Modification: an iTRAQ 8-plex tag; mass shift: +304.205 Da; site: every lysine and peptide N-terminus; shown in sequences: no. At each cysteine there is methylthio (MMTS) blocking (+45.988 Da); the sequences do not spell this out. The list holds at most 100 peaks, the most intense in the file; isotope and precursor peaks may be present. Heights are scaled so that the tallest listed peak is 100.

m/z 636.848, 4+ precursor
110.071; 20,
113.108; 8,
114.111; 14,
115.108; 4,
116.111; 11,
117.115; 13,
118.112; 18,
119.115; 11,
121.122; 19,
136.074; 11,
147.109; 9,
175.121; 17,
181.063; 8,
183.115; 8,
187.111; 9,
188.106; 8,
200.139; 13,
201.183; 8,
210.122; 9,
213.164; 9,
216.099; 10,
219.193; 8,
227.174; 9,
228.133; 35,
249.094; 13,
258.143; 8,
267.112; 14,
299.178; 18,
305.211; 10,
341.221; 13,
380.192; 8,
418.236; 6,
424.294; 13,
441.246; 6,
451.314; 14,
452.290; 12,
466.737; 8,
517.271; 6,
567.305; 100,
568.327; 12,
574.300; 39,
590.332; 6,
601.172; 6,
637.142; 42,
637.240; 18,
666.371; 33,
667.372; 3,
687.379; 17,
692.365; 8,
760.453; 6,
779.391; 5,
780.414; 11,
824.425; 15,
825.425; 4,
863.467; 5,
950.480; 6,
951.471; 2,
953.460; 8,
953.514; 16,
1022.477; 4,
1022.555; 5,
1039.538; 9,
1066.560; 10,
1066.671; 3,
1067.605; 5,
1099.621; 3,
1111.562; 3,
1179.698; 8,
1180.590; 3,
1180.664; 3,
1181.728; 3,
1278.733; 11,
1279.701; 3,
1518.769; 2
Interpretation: FDVNTSAVQVLIEHIGNLDR (confidence 99%)
Mods: only the fixed ones
Bonds covered: 13 of 19
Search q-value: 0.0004
From protein: Clathrin heavy chain 1 (CLTC, Q00610)
Location: 1075-1094
Stretches of unproven order: T5-A7, V8-Q9, I12-E13, N17-D19
Peak identities: 110.071 imm H, 113.108 tag reporter, 114.111 tag reporter, 115.108 tag reporter, 116.111 tag reporter, 117.115 tag reporter, 118.112 tag reporter, 119.115 tag reporter, 121.122 tag reporter, 175.121 y(1), 200.139 internal-VQ-CO, 216.099 internal-NT, 227.174 internal-LI, 228.133 internal-VQ, 258.143 internal-SAV, 305.211 whole tag, 341.221 internal-QVL, 380.192 internal-IEH, 424.294 a(1), 452.290 b(1), 517.271 y(4), 567.305 b(2), 574.300 y(5), 590.332 y(10)^2+, 666.371 b(3), 667.372 b(3) isotope, 687.379 y(6), 780.414 b(4), 824.425 y(7), 825.425 y(7) isotope, 863.467 b(5)-H2O, 950.480 b(6)-H2O, 951.471 b(6)-NH3, 1039.538 b(7), 1066.560 y(9), 1278.733 y(11)

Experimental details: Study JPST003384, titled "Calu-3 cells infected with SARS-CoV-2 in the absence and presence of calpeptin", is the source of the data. The material is from Homo sapiens. Conditions of this sample: strain: Calu-3; material: cells. Protease used: trypsin. MS instrument: TripleTOF 5600.